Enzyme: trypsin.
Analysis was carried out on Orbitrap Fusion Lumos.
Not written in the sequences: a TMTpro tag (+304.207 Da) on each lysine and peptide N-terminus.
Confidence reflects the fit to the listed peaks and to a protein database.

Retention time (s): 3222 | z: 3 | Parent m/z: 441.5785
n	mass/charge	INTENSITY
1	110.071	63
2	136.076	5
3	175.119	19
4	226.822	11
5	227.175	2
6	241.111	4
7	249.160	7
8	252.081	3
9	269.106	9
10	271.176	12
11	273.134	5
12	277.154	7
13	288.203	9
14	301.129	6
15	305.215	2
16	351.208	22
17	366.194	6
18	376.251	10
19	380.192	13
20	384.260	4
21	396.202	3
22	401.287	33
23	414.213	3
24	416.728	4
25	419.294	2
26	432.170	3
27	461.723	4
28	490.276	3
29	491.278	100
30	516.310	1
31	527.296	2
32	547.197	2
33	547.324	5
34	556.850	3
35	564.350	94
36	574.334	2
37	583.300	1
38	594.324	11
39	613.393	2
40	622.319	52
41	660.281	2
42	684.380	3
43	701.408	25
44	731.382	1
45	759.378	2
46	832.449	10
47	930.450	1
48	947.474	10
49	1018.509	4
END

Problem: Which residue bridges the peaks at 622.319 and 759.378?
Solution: Delta = 137.059; match: histidine (H) (residue mass 137.059).

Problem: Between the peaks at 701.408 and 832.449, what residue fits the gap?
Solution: The gap amounts to 131.041; the matching residue is methionine (M) at residue mass 131.040.

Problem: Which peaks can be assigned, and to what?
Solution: 175.119 = y1 +R | 288.203 = y2 +I | 401.287 = y3 +I | 564.350 = y4 +Y | 701.408 = y5 +H | 351.208 = y5(2+) | 832.449 = y6 +M | 416.728 = y6(2+) | 947.474 = y7 +D | 376.251 = b1 +A | 491.278 = b2 +D | 622.319 = b3 +M | 759.378 = b4 +H | 380.192 = b4(2+) | 461.723 = b5(2+) +Y | 271.176 = y2-NH3 | 384.260 = y3-NH3 | 547.324 = y4-NH3 | 684.380 = y5-NH3 | 930.450 = y7-NH3 | 594.324 = a3 | 731.382 = a4 | 227.175 = internal-II | 241.111 = internal-MH-CO | 249.160 = internal-YI-CO | 269.106 = internal-MH | 273.134 = internal-HY-CO | 277.154 = internal-YI | 301.129 = internal-HY | 414.213 = internal-HYI | 432.170 = internal-MHY | 527.296 = internal-HYII | 547.197 = internal-DMHY | 110.071 = Imm-H | 136.076 = Imm-Y | 305.215 = intact tag

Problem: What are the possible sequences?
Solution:
- ADMHYIIR (99%)

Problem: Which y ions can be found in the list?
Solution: y1, y2, y3, y4, y5, y6 and y7.